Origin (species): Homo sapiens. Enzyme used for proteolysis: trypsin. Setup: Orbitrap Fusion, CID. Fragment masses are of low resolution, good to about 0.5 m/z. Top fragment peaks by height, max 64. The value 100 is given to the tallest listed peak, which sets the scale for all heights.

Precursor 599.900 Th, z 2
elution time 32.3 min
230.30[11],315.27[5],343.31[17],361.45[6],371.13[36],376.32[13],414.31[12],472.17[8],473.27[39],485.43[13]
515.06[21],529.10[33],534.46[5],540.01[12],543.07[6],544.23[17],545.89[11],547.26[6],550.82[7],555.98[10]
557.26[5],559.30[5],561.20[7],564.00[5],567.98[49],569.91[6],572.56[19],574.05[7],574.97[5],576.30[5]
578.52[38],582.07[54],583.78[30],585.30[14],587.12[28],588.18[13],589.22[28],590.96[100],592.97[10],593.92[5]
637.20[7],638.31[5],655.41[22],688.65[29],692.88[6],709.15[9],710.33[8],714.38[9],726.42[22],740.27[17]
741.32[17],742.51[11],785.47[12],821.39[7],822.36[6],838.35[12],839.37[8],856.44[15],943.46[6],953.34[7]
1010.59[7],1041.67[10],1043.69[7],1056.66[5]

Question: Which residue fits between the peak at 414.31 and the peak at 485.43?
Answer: A gap of 71.12 fits alanine (A), residue mass 71.04.

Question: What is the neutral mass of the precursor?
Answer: A neutral mass of 1197.785 Da follows from (m/z − 1.00728) × 2.

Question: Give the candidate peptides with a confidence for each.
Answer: {"(tmt)-LAAK(ac)APK(tmt)": "99%"}

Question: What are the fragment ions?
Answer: a1 at 315.27, b1 at 343.31, y1 at 376.32, b2 at 414.31, y2 at 473.27, b3 at 485.43, y3 at 544.23, precursor-H2O++ at 590.96, b4 at 655.41, y4 at 714.38, b5 at 726.42, y5 at 785.47, y6 at 856.44

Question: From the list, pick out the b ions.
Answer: b1, b2, b3, b4 and b5.

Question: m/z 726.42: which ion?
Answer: What appears at m/z 726.42 is b5, namely the first 5 residues (LAAKA), charge 1+.

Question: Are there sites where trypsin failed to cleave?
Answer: No.